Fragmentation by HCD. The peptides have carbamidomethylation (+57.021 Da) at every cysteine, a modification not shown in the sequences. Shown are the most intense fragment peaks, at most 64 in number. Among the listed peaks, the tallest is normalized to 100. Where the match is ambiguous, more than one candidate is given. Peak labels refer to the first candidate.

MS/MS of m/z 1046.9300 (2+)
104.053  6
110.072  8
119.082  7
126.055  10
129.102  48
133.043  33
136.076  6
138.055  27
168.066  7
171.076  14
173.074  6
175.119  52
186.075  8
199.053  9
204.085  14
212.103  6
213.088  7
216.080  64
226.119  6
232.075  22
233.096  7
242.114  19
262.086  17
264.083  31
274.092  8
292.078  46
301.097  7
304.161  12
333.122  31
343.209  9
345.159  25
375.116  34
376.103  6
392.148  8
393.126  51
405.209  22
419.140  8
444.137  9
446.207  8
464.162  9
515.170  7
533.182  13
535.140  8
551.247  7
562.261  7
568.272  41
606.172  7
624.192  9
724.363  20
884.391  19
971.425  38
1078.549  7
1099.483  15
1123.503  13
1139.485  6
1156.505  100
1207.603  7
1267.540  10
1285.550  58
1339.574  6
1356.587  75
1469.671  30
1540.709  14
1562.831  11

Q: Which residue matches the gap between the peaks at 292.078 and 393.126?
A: They sit 101.048 apart, and that matches threonine (T) (residue mass 101.048).

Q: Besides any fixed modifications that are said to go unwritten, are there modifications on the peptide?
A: No.

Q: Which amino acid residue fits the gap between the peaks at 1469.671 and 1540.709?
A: The residue matching the gap of 71.038 is alanine (A), residue mass 71.037.

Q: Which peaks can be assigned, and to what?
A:
y1	175.119
y2	304.161
y3	405.209
y4	568.272
y6	724.363
y7	884.391
y8	971.425
y9	1099.483
y10	1156.505
y11	1285.550
y12	1356.587
y13	1469.671
y14	1540.709
b2	292.078
b3	393.126
b5	624.192
y4-NH3	551.247
y10-NH3	1139.485
y11-H2O	1267.540
b3-H2O	375.116
a1	133.043
a2	264.083
internal CA	232.075
internal MT	233.096
internal TC	262.086
internal TCA	333.122
internal CAL	345.159
internal TCAL	446.207
internal MTCA	464.162
immonium M	104.053
immonium Y	136.076

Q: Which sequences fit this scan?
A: CMTCALAEGQSCGVYTER (confidence 99%)